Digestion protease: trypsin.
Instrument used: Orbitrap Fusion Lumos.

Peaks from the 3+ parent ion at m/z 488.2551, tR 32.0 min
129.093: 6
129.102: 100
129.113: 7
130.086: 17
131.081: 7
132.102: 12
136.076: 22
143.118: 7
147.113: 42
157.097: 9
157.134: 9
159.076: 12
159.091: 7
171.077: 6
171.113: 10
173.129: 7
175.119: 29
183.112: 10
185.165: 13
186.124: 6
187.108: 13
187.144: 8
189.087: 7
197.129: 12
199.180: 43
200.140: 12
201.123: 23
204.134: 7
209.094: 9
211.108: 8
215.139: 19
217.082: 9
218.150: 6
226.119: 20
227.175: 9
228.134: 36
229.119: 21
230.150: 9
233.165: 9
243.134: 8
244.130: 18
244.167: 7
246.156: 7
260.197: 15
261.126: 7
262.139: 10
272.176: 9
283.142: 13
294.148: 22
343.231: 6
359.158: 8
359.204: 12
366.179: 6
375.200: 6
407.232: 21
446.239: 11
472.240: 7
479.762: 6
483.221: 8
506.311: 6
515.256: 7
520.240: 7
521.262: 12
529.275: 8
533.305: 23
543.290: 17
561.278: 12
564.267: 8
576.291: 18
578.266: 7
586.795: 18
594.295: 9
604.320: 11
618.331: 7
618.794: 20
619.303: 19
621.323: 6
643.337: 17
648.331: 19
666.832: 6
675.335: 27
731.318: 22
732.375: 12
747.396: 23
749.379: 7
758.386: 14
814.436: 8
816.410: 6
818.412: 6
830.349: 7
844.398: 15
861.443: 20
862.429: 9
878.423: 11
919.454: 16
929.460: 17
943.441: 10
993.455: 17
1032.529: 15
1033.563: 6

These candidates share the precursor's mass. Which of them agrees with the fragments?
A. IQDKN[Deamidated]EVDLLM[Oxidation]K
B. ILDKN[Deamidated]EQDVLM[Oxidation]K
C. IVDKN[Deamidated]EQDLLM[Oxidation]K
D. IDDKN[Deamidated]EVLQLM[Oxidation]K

Candidate B, ILDKN[Deamidated]EQDVLM[Oxidation]K.

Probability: 0.98
Peak annotations:
ion	m/z
y1	147.113
y2	294.148
y3	407.232
y5	621.323
y6	749.379
y6++	375.200
y7	878.423
y8	993.455
y9++	561.278
y10++	618.794
y11++	675.335
b2	227.175
y1-H2O	129.102
y1-NH3	130.086
y2-CH4SO	230.150
y7-CH4SO	814.436
y8-CH4SO	929.460
y10-CH4SO++	586.795
y11-CH4SO++	643.337
a2	199.180
int. DKN[Deamidated]	359.158
int. LDKN[Deamidated]	472.240